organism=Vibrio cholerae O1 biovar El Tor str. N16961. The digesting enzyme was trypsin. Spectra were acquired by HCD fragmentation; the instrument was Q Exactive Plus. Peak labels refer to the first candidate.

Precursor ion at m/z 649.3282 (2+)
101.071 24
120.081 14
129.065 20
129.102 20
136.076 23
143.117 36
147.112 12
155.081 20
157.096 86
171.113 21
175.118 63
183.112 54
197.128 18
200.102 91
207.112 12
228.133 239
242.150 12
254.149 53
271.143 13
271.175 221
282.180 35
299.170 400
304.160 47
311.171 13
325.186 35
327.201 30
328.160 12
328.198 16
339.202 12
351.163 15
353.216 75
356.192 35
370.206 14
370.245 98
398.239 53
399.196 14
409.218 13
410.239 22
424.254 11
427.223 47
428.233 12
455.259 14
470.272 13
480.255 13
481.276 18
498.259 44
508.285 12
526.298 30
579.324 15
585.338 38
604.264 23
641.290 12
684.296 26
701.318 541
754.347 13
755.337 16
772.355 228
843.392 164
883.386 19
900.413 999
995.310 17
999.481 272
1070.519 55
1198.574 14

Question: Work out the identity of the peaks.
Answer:
* 900.413 = y9
* 701.318 = y6
* 299.170 = b4
* 999.481 = y10
* 228.133 = b3
* 772.355 = y7
* 271.175 = a4
* 843.392 = y8
* 370.245 = a5
* 200.102 = int. GAA
* 157.096 = b2
* 175.118 = y1
* 1070.519 = y11
* 398.239 = b5
* 304.160 = y2
* 143.117 = int. AV-CO
* 526.298 = b7
* 684.296 = y6-NH3
* 101.071 = int. GA-CO
* 604.264 = y5
* 171.113 = int. AV
* 129.065 = int. GA
* 155.081 = int. PG
* 129.102 = a2
* 883.386 = y9-NH3
* 579.324 = b8-H2O
* 455.259 = b6
* 1198.574 = y13
* 754.347 = y7-H2O
* 508.285 = b7-H2O
* 242.150 = int. AAV

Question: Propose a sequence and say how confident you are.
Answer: VGAAVGAAPGNEER
Probability correct: 0.99

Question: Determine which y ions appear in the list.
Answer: y1, y2, y5, y6, y7, y8, y9, y10, y11 and y13.